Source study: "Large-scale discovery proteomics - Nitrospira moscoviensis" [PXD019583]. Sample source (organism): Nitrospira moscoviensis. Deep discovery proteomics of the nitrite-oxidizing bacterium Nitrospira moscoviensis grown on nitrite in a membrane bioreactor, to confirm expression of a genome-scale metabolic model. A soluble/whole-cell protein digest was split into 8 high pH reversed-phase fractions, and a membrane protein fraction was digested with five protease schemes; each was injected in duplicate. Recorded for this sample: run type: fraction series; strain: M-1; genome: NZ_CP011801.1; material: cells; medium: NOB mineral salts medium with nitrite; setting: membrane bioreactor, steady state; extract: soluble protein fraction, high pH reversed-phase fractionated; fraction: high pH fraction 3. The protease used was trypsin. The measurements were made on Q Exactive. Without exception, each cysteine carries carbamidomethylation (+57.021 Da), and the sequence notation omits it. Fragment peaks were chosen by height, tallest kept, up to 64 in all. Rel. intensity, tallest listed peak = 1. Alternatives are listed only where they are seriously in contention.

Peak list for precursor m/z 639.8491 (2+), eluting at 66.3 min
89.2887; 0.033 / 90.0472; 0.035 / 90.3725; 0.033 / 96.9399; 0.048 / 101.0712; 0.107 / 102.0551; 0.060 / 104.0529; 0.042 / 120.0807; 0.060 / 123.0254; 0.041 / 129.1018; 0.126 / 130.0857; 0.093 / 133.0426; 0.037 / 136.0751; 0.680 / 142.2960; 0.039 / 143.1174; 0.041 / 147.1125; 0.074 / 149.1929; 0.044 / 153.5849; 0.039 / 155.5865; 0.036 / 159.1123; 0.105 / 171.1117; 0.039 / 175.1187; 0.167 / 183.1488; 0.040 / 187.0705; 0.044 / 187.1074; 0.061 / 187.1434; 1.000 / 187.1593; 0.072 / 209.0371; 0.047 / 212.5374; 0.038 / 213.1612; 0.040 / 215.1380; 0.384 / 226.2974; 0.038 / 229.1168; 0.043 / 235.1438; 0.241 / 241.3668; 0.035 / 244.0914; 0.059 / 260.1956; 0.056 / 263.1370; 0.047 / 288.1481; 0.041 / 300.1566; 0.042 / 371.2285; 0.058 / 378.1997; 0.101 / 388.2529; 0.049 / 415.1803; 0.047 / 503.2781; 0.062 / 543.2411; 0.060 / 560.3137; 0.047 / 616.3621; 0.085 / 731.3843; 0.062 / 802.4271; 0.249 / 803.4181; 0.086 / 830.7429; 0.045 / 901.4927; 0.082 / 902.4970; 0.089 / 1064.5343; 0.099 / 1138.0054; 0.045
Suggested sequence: TLYVADLDQLK, probability 99%
Mods: none
Precursor error: -2.4 ppm
Cleavages seen: 9 of 10
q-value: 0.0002
Source protein: SMP-30/Gluconolactonase/LRE-like region domain-containing protein (NITMOv2_0667, A0A0K2G820)
Position in protein: 119-129
Marked peaks: 187.14 a2+, 136.08 immonium Y, 215.14 b2+, 802.43 y7+, 235.14 internal-YV-CO, 129.10 y1-H2O+, 101.07 immonium Q, 378.20 b3+, 130.09 y1-NH3+, 902.50 y8+ iso1, 616.36 y5+, 901.49 y8+, 147.11 y1+, 731.38 y6+, 503.28 y4+, 244.09 internal-DQ, 371.23 y3-NH3+, 260.20 y2+, 388.25 y3+, 263.14 internal-YV, 415.18 internal-ADLD, 187.07 internal-AD, 229.12 internal-DL, 143.12 internal-VA-CO, 171.11 internal-VA